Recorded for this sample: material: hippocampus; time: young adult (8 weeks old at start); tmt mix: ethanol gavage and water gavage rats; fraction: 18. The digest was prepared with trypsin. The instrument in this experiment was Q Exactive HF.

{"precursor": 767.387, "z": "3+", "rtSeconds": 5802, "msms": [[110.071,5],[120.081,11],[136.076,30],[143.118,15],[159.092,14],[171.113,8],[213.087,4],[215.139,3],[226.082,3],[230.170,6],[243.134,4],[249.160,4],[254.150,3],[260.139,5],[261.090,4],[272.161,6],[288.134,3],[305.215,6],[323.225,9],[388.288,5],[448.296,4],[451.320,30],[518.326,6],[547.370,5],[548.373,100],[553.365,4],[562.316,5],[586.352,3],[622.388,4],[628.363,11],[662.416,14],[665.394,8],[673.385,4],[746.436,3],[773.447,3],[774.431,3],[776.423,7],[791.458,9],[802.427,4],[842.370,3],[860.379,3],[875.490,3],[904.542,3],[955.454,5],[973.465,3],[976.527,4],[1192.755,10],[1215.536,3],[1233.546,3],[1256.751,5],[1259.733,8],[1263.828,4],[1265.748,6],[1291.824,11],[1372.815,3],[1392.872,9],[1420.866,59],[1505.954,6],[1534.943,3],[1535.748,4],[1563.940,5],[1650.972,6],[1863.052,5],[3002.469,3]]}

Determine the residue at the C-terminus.
K, lysine.

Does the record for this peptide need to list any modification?
Yes. To report: a TMTpro tag on K17.

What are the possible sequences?
* GITWGEDTLMEYLENPK[TMTpro] (confidence 99%)

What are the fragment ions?
imm Y 136.076, a2 143.118, imm W 159.092, b2 171.113, internal IT 215.139, internal LE 243.134, b3-H2O 254.150, internal TW-CO 260.139, internal ME 261.090, b3 272.161, internal TW 288.134, cleaved tag 305.215, y1 451.320, y2 548.373, y3 662.416, y4-H2O 773.447, y4-NH3 774.431, y4 791.458, b8-H2O 842.370, b8 860.379, y5 904.542, b9-H2O 955.454, b9 973.465, b11-H2O 1215.536, b11 1233.546

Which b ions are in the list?
b2, b3, b8, b9 and b11.

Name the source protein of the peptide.
Cytochrome c, somatic (Cycs, P62898), residues 57 to 73; the same sequence is also encoded elsewhere (other genes: 1).

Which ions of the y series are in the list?
y1, y2, y3, y4 and y5.

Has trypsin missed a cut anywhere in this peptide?
No, none.